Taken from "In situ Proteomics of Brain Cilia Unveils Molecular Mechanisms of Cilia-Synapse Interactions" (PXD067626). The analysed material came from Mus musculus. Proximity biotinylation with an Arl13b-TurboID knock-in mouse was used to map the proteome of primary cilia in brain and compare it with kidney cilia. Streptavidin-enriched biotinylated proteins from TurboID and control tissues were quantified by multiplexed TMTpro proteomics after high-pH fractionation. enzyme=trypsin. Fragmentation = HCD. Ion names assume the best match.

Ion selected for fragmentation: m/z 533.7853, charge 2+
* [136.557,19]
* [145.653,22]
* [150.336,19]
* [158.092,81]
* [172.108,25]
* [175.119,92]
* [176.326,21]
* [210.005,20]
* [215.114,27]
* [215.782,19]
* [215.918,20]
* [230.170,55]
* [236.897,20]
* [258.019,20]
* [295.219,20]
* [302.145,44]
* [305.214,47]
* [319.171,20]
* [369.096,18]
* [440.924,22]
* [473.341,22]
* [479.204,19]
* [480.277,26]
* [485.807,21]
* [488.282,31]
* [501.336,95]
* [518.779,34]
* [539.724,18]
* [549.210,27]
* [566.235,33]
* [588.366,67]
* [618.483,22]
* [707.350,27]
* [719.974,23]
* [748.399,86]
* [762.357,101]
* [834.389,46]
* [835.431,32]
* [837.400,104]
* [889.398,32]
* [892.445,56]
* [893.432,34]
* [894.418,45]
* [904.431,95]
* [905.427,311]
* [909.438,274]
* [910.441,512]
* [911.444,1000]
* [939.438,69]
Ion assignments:
y1-17: 158.092
y1: 175.119
y2-17: 215.114
y3-17: 302.145
whole tag: 305.214
y3: 319.171
a2: 473.341
y4: 479.204
b2: 501.336
y5-17: 549.210
y5: 566.235
b3: 588.366
b4: 748.399
b5: 835.431
b6: 892.445
Proposed sequence: (tmtpro)-PVSC(cam)SGR
Confidence: very high
Mods: a TMTpro tag on the N-terminus and carbamidomethylation on C4
Elemental formula: C37[13C]7H76N12[15N]2O14S
Monoisotopic mass: 1065.5562 Da
Error: -0.1 ppm
Matched intensity: 19%
Bonds covered: 5 of 6
Protein match: Actin nucleation-promoting factor WASL (Wasl, Q91YD9)
Taxon: Mus musculus
Order not shown by the fragments: P1-V2